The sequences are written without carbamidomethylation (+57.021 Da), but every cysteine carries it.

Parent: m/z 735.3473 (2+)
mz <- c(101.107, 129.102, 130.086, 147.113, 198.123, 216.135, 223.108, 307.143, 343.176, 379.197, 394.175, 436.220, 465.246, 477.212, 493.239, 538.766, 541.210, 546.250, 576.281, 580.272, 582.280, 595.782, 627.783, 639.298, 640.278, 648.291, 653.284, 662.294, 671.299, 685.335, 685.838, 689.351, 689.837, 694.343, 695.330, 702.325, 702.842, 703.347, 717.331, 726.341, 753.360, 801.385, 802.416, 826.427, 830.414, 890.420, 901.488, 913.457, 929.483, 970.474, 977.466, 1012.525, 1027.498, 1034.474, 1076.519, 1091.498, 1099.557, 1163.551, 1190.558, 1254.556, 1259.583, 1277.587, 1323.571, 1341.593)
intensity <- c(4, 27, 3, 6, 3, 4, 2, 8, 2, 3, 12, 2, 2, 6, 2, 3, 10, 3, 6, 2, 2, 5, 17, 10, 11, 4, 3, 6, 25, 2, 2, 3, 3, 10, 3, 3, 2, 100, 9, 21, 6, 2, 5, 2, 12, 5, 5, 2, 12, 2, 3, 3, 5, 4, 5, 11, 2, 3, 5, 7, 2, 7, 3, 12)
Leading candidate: KSYGGSHIVM(ox)SCK (confidence 99%)
Elemental formula: C61H100N18O20S2 | Calculated mass: 1468.6803 Da | Precursor mass error: -0.2 ppm | Matched intensity: 92% | Backbone bonds with an ion: 12 of 12 | Observed mass: 1468.680 Da | Order not shown by the fragments: none
Annotation: 147.113 = y1, 307.143 = y2, 394.175 = y3, 541.210 = y4, 640.278 = y5, 753.360 = y6, 890.420 = y7, 1034.474 = y9, 1091.498 = y10, 546.250 = y10²⁺, 1254.556 = y11, 627.783 = y11²⁺, 1341.593 = y12, 671.299 = y12²⁺, 216.135 = b2, 379.197 = b3, 436.220 = b4, 493.239 = b5, 580.272 = b6, 717.331 = b7, 830.414 = b8, 929.483 = b9, 465.246 = b9²⁺, 1076.519 = b10, 538.766 = b10²⁺, 1163.551 = b11, 582.280 = b11²⁺, 1323.571 = b12, 662.294 = b12²⁺, 129.102 = y1-H2O, 130.086 = y1-NH3, 477.212 = y4-CH4SO, 576.281 = y5-CH4SO, 826.427 = y7-CH4SO, 913.457 = y8-CH4SO, 970.474 = y9-CH4SO, 1027.498 = y10-CH4SO, 1190.558 = y11-CH4SO, 595.782 = y11-CH4SO²⁺, 1277.587 = y12-CH4SO, 639.298 = y12-CH4SO²⁺, 198.123 = b2-H2O, 1012.525 = b10-CH4SO, 1099.557 = b11-CH4SO, 1259.583 = b12-CH4SO, 653.284 = b12-H2O²⁺, 101.107 = a1, 802.416 = a8, 901.488 = a9, 703.347 = precursor-CH4SO²⁺, 726.341 = precursor-H2O²⁺

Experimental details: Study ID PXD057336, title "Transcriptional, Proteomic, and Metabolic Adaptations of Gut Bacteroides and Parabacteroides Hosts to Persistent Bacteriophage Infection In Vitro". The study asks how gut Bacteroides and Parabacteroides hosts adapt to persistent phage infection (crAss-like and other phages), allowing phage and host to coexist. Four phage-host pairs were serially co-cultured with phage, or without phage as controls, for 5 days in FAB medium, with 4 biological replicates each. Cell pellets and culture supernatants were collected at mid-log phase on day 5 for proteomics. The proteins were cleaved with trypsin. Instrument and fragmentation method: Orbitrap Exploris 480, HCD.